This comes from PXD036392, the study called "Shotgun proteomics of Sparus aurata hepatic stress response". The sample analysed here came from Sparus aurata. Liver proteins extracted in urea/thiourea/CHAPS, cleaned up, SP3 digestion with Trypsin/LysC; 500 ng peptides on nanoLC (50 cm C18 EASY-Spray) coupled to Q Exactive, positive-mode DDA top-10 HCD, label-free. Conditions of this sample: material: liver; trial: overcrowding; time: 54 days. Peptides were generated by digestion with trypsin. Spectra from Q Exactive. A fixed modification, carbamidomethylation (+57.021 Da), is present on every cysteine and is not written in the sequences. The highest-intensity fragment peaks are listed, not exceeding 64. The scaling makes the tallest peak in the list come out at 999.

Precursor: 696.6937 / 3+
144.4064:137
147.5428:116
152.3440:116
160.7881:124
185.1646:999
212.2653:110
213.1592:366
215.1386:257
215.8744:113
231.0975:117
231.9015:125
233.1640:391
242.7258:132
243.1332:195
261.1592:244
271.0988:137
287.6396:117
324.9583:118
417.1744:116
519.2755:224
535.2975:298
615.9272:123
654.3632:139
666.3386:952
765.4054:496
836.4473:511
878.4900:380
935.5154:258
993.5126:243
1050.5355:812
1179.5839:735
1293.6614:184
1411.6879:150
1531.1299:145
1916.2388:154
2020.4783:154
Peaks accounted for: 519.2755 -> y5, 666.3386 -> y6, 836.4473 -> y8, 935.5154 -> y9, 261.1592 -> b2, 233.1640 -> a2
Candidate: FITEYSQVNAVGLFGSEVK
How sure: probable, 90%
Not ruled out: nothing close
Error: +0.8 ppm | Share of listed intensity explained: 26% | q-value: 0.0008 | Taxon: Sparus aurata | Observed mass: 2087.059 Da | Residues the ladder does not order: F1-I2, T3-A10, G12-L13, G15-K19
Likely interfering peptide: VLEGDLVMNVFR (2+), giving 213.1592 -> b2, 535.2975 -> y4, 765.4054 -> y6, 878.4900 -> y7, 993.5126 -> y8, 1050.5355 -> y9, 1179.5839 -> y10